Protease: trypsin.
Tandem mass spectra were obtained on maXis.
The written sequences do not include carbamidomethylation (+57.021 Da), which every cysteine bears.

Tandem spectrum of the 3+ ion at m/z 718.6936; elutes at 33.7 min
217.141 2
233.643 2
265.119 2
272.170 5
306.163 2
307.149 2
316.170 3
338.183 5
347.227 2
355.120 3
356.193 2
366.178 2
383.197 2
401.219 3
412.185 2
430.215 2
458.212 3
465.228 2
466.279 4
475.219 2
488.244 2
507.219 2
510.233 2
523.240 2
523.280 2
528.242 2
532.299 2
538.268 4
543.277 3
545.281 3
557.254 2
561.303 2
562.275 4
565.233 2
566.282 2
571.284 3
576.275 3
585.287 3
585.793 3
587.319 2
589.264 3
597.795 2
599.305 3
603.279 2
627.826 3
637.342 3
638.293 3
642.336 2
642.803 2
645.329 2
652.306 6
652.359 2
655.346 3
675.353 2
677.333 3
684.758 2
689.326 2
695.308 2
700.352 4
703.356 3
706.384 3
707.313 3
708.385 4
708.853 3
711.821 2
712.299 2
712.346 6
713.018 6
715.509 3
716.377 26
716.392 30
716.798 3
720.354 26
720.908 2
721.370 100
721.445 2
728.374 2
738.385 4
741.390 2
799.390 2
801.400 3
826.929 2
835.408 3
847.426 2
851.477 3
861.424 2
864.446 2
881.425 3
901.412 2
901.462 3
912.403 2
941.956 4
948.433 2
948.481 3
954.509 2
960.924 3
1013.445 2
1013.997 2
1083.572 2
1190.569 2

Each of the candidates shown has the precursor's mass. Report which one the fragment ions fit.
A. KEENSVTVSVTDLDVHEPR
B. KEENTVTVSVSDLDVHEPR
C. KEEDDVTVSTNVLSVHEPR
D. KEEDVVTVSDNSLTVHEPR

Option D.

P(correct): 0.99
Peak annotations:
ion	m/z
y6-NH3	721.370
precursor-NH3³⁺	713.018
b12²⁺	652.306
y2	272.170
TVH internal	338.183
b6	700.352
y4	538.268
b17²⁺	941.956
y6	738.385
b13²⁺	708.853
y5	637.342
y7	851.477
y3	401.219
b7	801.400
y12²⁺	677.333
y15²⁺	826.929
VHE internal	366.178
y3-H2O	383.197